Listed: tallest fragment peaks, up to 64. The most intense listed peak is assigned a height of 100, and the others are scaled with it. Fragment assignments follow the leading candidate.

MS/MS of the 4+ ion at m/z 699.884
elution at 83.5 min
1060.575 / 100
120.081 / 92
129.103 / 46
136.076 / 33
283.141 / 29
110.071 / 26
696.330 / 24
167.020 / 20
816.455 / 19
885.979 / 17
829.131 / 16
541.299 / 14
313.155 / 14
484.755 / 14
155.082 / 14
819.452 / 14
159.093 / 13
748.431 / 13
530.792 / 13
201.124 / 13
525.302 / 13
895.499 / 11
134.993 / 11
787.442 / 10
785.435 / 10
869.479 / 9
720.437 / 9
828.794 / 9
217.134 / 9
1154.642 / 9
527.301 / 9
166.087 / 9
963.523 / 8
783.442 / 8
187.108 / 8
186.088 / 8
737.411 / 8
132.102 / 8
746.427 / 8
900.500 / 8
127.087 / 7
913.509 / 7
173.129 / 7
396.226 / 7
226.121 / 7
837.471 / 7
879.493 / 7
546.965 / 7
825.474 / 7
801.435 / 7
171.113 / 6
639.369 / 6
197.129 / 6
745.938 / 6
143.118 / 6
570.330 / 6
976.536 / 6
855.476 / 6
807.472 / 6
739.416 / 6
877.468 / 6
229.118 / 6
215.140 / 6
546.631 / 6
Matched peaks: 166.087 y_1 +F, 313.155 y_2 +F, 816.455 y_6, 963.523 y_7 +F, 1060.575 y_8 +P, 530.792 y_8++, 739.416 y_18+++, 900.500 y_23+++, 155.082 b_2 +PG, 283.141 b_3 +Q, 396.226 b_4 +L, 696.330 b_7 +NAD, 639.369 b_12++, 819.452 b_15++ +VNM(+15.99), 546.631 b_15+++, 828.794 b_22+++, 737.411 b_14-NH3++, 127.087 a_2, 143.118 internal-AV-CO, 171.113 internal-AV, 186.088 internal-GQ, 197.129 internal-VP, 201.124 internal-DL-CO, 229.118 internal-DL, 748.431 internal-PFPRLH, 110.071 Imm-H, 120.081 Imm-F, 546.965 b_15+++ isotope, 829.131 b_22+++ isotope
Likeliest peptide: PGQLNADLRKLAVNM(+15.99)VPFPRLHFF (confidence 0.99)
Modified residues: oxidation on M15; Elemental formula: C130H202N36O31S; Monoisotopic mass: 2795.5057 Da; Share of listed intensity explained: 57%; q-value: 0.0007; Precursor neutral mass: 2795.507 Da; Order taken from the database: N5-A6, L8-A12, V13-M15, P19-H22

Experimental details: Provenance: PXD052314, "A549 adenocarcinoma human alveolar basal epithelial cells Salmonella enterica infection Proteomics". Species in the dataset: Escherichia coli and Homo sapiens. A549 cells infected with Salmonella enterica; MAPP proteasome-peptide isolation, proteasome pull-down and whole-cell extract; trypsin digestion for shotgun; label-free LC-MS/MS on Orbitrap Exploris 480. The peptides under study were measured in the absence of a protease digestion step. Tandem mass spectra were obtained on Orbitrap Exploris 480 by means of HCD fragmentation.